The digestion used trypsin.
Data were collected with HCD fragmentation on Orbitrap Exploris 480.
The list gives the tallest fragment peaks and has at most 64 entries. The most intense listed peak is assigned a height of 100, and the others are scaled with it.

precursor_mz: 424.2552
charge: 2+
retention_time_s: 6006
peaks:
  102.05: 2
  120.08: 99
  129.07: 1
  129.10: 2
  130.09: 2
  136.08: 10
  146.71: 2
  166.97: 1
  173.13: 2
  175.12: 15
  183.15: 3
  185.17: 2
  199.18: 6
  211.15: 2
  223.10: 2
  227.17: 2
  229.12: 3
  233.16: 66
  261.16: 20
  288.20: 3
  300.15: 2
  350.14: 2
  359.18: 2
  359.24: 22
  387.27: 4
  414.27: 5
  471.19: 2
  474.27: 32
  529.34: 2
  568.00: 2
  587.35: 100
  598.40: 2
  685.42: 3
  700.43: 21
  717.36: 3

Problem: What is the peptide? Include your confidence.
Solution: FLLDALR, 98%

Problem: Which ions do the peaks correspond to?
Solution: 175.12 -> y1 +R, 288.20 -> y2 +L, 359.24 -> y3 +A, 474.27 -> y4 +D, 587.35 -> y5 +L, 700.43 -> y6 +L, 261.16 -> b2 +FL, 233.16 -> a2, 199.18 -> internal LL-CO, 227.17 -> internal LL, 229.12 -> internal LD, 300.15 -> internal LDA, 120.08 -> imm F